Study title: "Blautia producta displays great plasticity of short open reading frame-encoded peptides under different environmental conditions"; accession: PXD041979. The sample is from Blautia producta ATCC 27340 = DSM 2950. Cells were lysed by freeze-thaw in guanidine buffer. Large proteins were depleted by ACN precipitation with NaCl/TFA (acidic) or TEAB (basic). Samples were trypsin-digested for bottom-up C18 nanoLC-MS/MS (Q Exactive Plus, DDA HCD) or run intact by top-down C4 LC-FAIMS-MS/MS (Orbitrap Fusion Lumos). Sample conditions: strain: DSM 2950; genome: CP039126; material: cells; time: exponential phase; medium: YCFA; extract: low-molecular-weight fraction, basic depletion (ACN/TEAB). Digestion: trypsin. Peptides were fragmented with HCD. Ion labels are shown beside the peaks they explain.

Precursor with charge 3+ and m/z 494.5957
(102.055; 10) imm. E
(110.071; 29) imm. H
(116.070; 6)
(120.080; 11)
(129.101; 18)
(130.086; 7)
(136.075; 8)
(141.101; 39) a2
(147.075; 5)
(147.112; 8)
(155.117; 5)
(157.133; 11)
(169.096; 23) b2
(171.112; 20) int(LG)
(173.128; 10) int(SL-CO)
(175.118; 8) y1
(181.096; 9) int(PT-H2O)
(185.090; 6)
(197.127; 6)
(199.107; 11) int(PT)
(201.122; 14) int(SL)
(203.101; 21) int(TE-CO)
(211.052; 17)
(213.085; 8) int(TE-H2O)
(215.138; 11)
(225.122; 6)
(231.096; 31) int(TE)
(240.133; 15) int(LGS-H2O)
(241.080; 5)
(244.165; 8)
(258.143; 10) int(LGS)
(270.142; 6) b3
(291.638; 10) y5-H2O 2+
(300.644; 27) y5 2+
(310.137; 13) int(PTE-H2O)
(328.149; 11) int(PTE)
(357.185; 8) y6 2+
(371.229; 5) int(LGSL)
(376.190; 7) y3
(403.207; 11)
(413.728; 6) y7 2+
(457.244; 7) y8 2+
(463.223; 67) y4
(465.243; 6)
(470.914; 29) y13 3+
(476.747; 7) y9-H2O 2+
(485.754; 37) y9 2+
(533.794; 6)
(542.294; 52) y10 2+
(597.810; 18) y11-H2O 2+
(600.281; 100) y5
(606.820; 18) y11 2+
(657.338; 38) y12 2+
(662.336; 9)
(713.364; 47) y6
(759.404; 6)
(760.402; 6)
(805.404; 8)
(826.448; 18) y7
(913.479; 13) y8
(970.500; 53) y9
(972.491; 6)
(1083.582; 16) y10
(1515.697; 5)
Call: APTELGSLLHSNSR, probability 99%
Molecular formula: C62H104N20O22; Calculated mass: 1480.7634 Da; Share of listed intensity explained: 81%; Taxon: Blautia producta; Observed mass: 1480.765 Da